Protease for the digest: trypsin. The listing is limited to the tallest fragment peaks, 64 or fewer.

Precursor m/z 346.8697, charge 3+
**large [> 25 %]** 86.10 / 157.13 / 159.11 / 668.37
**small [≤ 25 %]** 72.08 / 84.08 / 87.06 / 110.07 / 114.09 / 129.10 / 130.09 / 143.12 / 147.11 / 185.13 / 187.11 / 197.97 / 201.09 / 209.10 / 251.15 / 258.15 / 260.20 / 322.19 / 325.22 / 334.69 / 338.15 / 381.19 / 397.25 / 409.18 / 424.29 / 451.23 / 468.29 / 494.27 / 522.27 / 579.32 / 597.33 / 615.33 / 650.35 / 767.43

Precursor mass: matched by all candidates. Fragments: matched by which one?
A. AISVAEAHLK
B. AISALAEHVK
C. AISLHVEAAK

A
The matched b and y ions number 9 for A, 3 for B and 3 for C.

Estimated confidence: 99%
Fragment assignments: 147.11 = y1 | 260.20 = y2 | 397.25 = y3 | 468.29 = y4 | 597.33 = y5 | 668.37 = y6 | 334.69 = y6++ | 767.43 = y7 | 185.13 = b2 | 129.10 = y1-H2O | 130.09 = y1-NH3 | 579.32 = y5-H2O | 650.35 = y6-H2O | 157.13 = a2 | 159.11 = internal-SV-CO | 187.11 = internal-SV | 201.09 = internal-AE | 209.10 = internal-AH | 251.15 = internal-HL | 258.15 = internal-SVA | 322.19 = internal-AHL | 338.15 = internal-EAH | 409.18 = internal-AEAH | 451.23 = internal-EAHL | 72.08 = imm. V | 84.08 = imm. K-NH3 | 86.10 = imm. L/I | 110.07 = imm. H